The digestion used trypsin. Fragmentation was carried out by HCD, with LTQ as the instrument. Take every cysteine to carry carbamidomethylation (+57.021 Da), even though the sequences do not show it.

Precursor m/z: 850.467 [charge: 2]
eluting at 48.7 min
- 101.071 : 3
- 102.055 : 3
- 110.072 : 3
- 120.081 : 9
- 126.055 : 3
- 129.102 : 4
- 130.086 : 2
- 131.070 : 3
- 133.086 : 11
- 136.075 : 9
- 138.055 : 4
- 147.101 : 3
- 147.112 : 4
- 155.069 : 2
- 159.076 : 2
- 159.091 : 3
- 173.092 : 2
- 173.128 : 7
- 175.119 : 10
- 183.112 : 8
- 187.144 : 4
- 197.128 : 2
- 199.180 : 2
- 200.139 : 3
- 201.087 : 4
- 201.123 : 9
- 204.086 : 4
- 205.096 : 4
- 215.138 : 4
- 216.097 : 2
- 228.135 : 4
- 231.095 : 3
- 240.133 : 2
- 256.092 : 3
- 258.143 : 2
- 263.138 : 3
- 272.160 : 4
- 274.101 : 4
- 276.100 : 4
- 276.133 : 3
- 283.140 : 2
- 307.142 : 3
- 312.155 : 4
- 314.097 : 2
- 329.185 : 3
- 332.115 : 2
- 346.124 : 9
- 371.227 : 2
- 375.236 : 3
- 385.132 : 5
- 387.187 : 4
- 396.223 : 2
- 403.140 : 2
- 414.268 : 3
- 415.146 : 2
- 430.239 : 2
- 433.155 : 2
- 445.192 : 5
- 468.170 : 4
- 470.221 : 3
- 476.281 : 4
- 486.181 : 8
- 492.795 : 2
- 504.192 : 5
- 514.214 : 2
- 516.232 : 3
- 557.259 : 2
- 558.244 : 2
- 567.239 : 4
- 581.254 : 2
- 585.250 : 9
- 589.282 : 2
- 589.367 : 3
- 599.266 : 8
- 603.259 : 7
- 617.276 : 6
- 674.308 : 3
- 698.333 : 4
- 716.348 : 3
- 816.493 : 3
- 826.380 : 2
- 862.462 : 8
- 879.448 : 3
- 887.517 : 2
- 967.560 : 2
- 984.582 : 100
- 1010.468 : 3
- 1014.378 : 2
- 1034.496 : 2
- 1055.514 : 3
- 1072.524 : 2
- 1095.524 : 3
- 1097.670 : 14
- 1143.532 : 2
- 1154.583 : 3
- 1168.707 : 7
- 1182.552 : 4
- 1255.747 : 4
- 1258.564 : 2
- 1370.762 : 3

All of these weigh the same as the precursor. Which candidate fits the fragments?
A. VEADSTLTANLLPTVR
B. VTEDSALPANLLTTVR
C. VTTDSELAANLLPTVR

Option B: VTEDSALPANLLTTVR. The b and y ions that match come to 7 for A, 15 for B and 3 for C.

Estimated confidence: high, 99%
Annotated peaks: 984.582 = y(9) | 1097.670 = y(10) | 175.119 = y(1) | 585.250 = b(6)-H2O | 201.123 = b(2) | 346.124 = int TED | 183.112 = b(2)-H2O | 173.128 = a(2) | 603.259 = b(6) | 1168.707 = y(11) | 445.192 = b(4) | 476.281 = y(4) | 272.160 = int SAL | 312.155 = b(3)-H2O | 698.333 = b(7)-H2O | 187.144 = int LT-CO | 1255.747 = y(12) | 228.135 = int NL | 215.138 = int LT | 387.187 = int DSAL | 274.101 = int DSA | 1370.762 = y(13) | 256.092 = int DSA-H2O | 200.139 = int NL-CO | 231.095 = int TE | 375.236 = y(3) | 589.367 = y(5) | 102.055 = immonium E | 716.348 = b(7) | 816.493 = y(7) | 492.795 = y(9)++ | 967.560 = y(9)-NH3 | 197.128 = int LT-H2O | 514.214 = b(5)-H2O | 396.223 = int LPAN | 283.140 = int PAN | 159.076 = int SA | 433.155 = int TEDS